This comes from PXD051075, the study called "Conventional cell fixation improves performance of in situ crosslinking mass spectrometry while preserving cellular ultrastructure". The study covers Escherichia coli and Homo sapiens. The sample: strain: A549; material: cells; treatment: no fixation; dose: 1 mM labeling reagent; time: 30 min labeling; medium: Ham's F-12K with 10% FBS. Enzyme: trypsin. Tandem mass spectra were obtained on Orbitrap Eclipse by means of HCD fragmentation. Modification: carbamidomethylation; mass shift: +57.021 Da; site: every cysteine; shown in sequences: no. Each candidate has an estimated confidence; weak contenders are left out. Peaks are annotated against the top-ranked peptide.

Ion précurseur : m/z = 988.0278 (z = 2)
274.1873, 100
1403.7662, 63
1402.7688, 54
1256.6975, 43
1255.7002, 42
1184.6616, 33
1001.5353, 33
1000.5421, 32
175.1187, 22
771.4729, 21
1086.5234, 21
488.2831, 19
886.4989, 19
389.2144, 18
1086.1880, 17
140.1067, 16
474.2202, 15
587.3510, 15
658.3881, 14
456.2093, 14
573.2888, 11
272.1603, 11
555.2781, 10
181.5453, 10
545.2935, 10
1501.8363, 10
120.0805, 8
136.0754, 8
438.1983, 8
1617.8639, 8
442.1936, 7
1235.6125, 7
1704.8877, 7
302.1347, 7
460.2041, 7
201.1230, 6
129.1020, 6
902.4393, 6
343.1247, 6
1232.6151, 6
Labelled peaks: 120.0805 imm F, 175.1187 y1, 201.1230 int IS, 272.1603 b3, 274.1873 y2, 302.1347 int SDV, 389.2144 y3, 456.2093 b5-H2O, 474.2202 b5, 488.2831 y4, 545.2935 a6, 555.2781 b6-H2O, 573.2888 b6, 587.3510 y5, 658.3881 y6, 771.4729 y7, 886.4989 y8, 1000.5421 y9, 1184.6616 y10, 1255.7002 y11, 1256.6975 y11 13C, 1402.7688 y12, 1403.7662 y12 13C, 1501.8363 y13
Plausible peptides:
1) TGISDVFAK[Propionyl]NDLAVVDVR: 90%
Modifications: propionylation on K9 | Molecular formula: C87H143N23O29 | Mass error: -0.6 ppm | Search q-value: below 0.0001 | From protein: Nucleolin (NCL, P19338) | Position in protein: 325-342 | Measured neutral mass: 1974.041 Da